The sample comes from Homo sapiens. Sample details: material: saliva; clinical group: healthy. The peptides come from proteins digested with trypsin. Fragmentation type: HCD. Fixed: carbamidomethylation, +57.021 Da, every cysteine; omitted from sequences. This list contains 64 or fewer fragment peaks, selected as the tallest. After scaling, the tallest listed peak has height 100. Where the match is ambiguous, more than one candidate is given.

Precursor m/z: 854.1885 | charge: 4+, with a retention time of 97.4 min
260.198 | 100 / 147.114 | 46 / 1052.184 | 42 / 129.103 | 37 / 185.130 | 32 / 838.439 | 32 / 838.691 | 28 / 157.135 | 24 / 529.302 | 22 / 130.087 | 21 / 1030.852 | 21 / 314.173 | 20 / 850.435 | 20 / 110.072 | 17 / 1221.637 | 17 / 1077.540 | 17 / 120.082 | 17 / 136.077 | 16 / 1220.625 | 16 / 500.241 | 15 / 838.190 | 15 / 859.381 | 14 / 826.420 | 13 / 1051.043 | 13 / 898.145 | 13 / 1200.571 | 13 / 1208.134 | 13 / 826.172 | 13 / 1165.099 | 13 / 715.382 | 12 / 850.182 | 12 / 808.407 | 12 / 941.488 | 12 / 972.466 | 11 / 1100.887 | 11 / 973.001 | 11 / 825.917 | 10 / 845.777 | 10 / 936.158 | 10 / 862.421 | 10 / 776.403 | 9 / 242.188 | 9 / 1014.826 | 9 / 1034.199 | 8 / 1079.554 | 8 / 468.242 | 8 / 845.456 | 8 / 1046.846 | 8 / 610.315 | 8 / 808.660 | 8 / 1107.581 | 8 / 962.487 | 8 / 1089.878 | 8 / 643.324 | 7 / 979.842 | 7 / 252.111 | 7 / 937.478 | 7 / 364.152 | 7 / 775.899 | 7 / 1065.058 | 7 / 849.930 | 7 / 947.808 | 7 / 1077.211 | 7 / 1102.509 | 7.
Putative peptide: IAEYMNHLIDIGVAGFRLDASKHM[Oxidation]WPGDIK 0.50; else IAEYMNHLIDIGVAGFRIDASKHM[Oxidation]WPGDIK 0.50
Leucine and isoleucine cannot be told apart here.
Matched peaks (top candidate):
110.072: imm. H
120.082: imm. F
129.103: y1-H2O
130.087: y1-NH3
136.077: imm. Y
147.114: y1
157.135: a2
185.130: b2
242.188: y2-H2O
252.111: int(NH)
260.198: y2
314.173: b3
364.152: int(AEY)
468.242: y8-CH4SO^2
500.241: y8^2
529.302: y5
643.324: y11^2
715.382: y6
775.899: y27^4
825.917: y29^4
826.172: y29^4 M+1
826.420: y14-H2O^2
838.190: prec-CH4SO^4
838.439: prec-CH4SO^4 M+1
838.691: prec-CH4SO^4 M+2
849.930: prec-NH3^4
850.182: prec-NH3^4 M+1
850.435: prec-NH3^4 M+2
859.381: b7
862.421: y7
898.145: y24^3
936.158: y25^3
937.478: y16^2
962.487: b25^3
972.466: b8
973.001: y17^2
979.842: y26^3
1034.199: y27^3
1051.043: y19^2
1052.184: b28^3
1065.058: b19^2
1077.211: y28^3
1077.540: y28^3 M+1
1089.878: b29^3
1100.887: y29^3
1107.581: y20^2
1165.099: y21^2
1200.571: b10
1208.134: b22^2
1221.637: y22^2